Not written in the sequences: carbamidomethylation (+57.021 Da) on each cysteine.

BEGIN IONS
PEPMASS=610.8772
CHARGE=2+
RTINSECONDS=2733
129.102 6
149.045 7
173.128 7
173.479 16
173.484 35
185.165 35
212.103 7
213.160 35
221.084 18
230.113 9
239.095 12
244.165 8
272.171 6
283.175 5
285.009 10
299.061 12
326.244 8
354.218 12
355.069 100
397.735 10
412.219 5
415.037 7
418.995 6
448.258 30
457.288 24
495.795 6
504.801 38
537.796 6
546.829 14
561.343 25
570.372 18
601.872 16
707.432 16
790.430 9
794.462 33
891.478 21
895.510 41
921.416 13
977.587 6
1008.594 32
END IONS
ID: VLLTSHLGRPK [99%]
Theoretical neutral mass: 1219.7401 Da
Error: -0.2 ppm
Bond coverage: 8 of 10
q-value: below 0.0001
Precursor neutral mass: 1219.740 Da
Residues whose order the peaks leave open: G8-R9, P10-K11
Peak labels:
y1-18 129.10
a2 185.17
b2 213.16
y2 244.17
b3 326.24
y6^2 354.22
y7^2 397.74
y8^2 448.26
y4 457.29
y9-18^2 495.80
y9^2 504.80
y10^2 561.34
y5 570.37
prec-18^2 601.87
y6 707.43
y7 794.46
y8 895.51
b9 977.59
y9 1008.59

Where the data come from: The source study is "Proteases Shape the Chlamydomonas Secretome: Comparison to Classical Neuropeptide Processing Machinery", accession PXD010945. Taxon: Chlamydomonas reinhardtii. Recorded for this sample: material: soluble secretome of mating gametes; extract: SDS-PAGE gel slice, tryptic digest. Digestion protease: trypsin. Instrument = Orbitrap Fusion; fragmentation = HCD.